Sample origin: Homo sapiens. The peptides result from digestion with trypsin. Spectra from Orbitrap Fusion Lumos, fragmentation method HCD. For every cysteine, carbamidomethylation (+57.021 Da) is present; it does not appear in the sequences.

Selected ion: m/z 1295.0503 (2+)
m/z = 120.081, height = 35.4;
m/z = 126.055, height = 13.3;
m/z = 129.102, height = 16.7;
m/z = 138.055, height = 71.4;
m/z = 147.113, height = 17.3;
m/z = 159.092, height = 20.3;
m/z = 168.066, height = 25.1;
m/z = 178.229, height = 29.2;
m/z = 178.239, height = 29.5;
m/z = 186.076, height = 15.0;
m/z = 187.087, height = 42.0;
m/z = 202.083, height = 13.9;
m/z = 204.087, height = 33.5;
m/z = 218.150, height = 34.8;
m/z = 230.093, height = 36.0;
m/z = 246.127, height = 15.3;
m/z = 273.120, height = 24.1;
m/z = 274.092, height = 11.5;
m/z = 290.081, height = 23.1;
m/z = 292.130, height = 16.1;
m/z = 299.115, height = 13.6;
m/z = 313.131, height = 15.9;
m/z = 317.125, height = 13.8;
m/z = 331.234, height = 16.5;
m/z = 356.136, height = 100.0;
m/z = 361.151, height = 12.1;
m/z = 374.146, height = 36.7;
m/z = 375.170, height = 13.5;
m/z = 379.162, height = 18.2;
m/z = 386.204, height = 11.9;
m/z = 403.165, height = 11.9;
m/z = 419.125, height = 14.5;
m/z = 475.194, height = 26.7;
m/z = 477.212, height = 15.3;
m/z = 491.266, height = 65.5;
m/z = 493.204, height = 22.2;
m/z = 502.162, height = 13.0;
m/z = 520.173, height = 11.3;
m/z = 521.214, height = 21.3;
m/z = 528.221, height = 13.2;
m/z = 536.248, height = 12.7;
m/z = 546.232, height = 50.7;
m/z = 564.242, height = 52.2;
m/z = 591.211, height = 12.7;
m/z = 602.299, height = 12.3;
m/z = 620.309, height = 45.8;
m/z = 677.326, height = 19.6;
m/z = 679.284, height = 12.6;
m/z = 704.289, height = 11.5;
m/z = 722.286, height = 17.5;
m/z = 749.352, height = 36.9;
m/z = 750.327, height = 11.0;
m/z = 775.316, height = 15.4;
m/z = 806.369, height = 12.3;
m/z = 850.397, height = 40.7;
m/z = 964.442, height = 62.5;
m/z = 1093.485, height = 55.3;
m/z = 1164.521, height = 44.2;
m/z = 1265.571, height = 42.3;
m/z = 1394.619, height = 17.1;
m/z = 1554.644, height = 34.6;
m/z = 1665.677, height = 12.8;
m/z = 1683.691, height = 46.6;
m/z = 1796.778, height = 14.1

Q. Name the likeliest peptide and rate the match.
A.
- (carb)-WSGFSGGAIECETAENTEECIAK: 90%

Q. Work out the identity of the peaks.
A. Imm-F (120.081); y1-18 (129.102); y1 (147.113); Imm-W (159.092); int(SGG) (202.083); y2 (218.150); b1 (230.093); int(SGGA) (273.120); int(EC) (290.081); int(SGF) (292.130); b2-18 (299.115); b2 (317.125); y3 (331.234); b3-18 (356.136); b3 (374.146); int(SGFS) (379.162); int(IEC) (403.165); int(ECE) (419.125); y4 (491.266); int(ECET) (520.173); b4 (521.214); y5-18 (602.299); y5 (620.309); b7 (722.286); y6 (749.352); b8-18 (775.316); y7 (850.397); y8 (964.442); y9 (1093.485); y10 (1164.521); y11 (1265.571); y12 (1394.619); y13 (1554.644); y14-18 (1665.677); y14 (1683.691); y15 (1796.778)

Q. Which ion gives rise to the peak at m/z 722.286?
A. m/z: 722.286 | Ion: b7 | Description: the first 7 residues (WSGFSGG), charge 1+